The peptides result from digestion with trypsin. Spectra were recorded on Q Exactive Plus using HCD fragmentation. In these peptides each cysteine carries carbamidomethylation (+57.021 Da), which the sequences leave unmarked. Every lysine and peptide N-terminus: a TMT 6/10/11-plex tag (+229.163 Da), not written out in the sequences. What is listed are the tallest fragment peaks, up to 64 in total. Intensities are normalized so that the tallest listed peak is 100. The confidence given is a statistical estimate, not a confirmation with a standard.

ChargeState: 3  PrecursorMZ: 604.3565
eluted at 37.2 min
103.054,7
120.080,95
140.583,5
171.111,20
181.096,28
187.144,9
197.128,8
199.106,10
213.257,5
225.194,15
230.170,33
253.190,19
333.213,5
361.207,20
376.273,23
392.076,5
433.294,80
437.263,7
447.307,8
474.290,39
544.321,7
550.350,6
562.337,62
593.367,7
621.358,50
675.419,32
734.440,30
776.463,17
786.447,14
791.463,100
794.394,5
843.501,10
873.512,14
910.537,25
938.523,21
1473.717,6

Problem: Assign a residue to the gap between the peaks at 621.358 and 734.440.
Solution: The distance between the peaks is 113.082, which fits the residue mass of leucine or isoleucine (L/I), 113.084.

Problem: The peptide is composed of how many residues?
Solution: 12 residues long.

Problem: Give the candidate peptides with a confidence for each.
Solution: MLFLGFPTLEGK [confident]

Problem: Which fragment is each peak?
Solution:
120.080,immonium F
171.111,int LG
181.096,int PT-H2O
199.106,int PT
230.170,intact tag
333.213,a(1)
361.207,b(1)
376.273,y(1)
433.294,y(2)
437.263,y(6)++
474.290,b(2)
544.321,y(3)-H2O
562.337,y(3)
593.367,a(3)
621.358,b(3)
675.419,y(4)
734.440,b(4)
776.463,y(5)
791.463,b(5)
873.512,y(6)
910.537,a(6)
938.523,b(6)

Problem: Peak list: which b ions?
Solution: b1, b2, b3, b4, b5 and b6.

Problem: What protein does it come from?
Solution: Chitobiosyldiphosphodolichol beta-mannosyltransferase (ALG1, A0A8V0Z1B7), residues 419 to 430.

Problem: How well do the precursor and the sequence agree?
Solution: The error is +0.4 ppm relative to the theoretical m/z of 604.3562.

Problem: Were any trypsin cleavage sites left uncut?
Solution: Missed cleavages: none.